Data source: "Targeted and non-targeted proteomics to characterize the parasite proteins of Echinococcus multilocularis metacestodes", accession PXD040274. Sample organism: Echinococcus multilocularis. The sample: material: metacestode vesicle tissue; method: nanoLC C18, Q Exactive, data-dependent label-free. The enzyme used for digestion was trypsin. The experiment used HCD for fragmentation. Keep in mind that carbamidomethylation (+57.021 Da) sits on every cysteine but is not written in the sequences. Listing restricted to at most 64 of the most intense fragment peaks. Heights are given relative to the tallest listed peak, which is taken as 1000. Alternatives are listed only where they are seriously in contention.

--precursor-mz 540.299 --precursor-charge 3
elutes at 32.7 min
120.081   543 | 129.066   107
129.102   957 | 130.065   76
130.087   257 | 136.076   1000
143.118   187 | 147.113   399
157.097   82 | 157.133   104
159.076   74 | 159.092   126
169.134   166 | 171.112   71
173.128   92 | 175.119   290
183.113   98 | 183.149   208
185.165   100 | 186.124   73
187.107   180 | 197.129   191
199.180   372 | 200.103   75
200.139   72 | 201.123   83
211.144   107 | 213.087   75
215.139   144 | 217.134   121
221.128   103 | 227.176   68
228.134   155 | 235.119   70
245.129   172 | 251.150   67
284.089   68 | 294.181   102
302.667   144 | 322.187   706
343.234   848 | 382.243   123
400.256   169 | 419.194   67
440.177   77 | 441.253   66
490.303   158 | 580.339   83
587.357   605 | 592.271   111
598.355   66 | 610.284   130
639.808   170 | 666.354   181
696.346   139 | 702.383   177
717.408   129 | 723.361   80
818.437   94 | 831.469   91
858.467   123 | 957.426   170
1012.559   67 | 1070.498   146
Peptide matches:
  ASKLPTYGVDPFPVK	99%
Mods: none | Formula: C77H119N17O21 | Theoretical neutral mass: 1617.8766 Da | Share of listed intensity explained: 49% | Bond coverage: 10 of 14 | Protein's organism: Echinococcus multilocularis | Neutral mass: 1617.875 Da | Stretches of unproven order: A1-S2, K3-L4, P5-T6, P13-V14
Peak assignments: {"147.113": "y1", "343.234": "y3", "490.303": "y4", "587.357": "y5", "294.181": "y5^2+", "702.383": "y6", "858.467": "y8", "159.076": "b2", "400.256": "b4", "598.355": "b6", "818.437": "b8", "129.102": "y1-H2O", "130.087": "y1-NH3", "382.243": "b4-H2O", "580.339": "b6-H2O", "419.194": "internal PTYG", "441.253": "internal PFPV", "120.081": "imm(F)", "136.076": "imm(Y)"}